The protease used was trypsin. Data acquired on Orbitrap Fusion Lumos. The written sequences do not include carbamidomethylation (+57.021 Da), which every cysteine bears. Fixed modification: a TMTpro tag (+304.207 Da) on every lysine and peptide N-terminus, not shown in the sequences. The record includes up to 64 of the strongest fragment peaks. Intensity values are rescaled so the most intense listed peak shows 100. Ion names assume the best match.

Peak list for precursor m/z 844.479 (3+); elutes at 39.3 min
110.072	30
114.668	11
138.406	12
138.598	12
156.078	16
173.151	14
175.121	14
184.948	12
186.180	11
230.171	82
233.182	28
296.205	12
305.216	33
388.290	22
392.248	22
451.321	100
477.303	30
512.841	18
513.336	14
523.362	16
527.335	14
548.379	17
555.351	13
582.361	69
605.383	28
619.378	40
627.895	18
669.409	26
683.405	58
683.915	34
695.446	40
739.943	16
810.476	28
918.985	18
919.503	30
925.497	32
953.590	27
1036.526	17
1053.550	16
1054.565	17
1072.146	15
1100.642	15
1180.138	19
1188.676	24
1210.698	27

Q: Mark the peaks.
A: 451.321: y1; 582.361: y2; 695.446: y3; 810.476: y4; 925.497: y5; 1053.550: y6; 392.248: b1; 953.590: b3; 477.303: b3^2; 555.351: b5^2; 619.378: b6^2; 683.405: b7^2; 739.943: b8^2; 918.985: b11^2; 1036.526: y6-17; 305.216: intact tag

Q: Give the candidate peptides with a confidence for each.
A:
1) SKEVGQQLQDDLMK: highly likely, 90%

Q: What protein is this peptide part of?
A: SLIT-ROBO Rho GTPase-activating protein 2 (Srgap2, Q91Z67), residues 142 to 155.

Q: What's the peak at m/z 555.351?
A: The ion at m/z 555.351 is b5^2, corresponding to the first 5 residues (SKEVG), charge 2+.